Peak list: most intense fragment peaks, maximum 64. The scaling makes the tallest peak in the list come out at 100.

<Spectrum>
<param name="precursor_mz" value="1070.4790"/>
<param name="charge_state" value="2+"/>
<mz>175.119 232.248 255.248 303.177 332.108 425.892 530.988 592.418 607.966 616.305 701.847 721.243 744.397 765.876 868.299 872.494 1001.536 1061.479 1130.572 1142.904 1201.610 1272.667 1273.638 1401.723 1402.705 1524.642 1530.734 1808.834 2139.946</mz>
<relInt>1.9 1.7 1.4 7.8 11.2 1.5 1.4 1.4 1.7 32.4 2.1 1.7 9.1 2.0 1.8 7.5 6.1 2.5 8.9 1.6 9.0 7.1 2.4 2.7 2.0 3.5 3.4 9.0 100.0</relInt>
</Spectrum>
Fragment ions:
y1 175.119
y2 303.177
b3 332.108
y5 616.305
b6-H2O 721.243
y6 744.397
y13^2+ 765.876
b7 868.299
y7 872.494
y8 1001.536
parent-H2O^2+ 1061.479
y9 1130.572
y10 1201.610
y11 1272.667
b13 1524.642
y13 1530.734
y15 1808.834
parent 2139.946
Candidate: SEDMFEEAAEEKKPSEQR
ID confidence: secure
Formula: C88H138N24O36S
Precursor error: +0.4 ppm
Explained intensity: 92%
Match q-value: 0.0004
Source protein: Large ribosomal subunit protein eL6 (NEMVEDRAFT_v1g236919, A7S4S4)
Protein positions: 185-202
Organism: Nematostella vectensis
Precursor neutral mass: 2138.943 Da
Stretches of unproven order: S1-D3, M4-F5, P14-E16

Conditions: Sample from Nematostella vectensis. The enzyme used for digestion was trypsin. Data were collected on Q Exactive. The peak lists were processed by MaxQuant, which moves fragments of known charge to their 1+ m/z.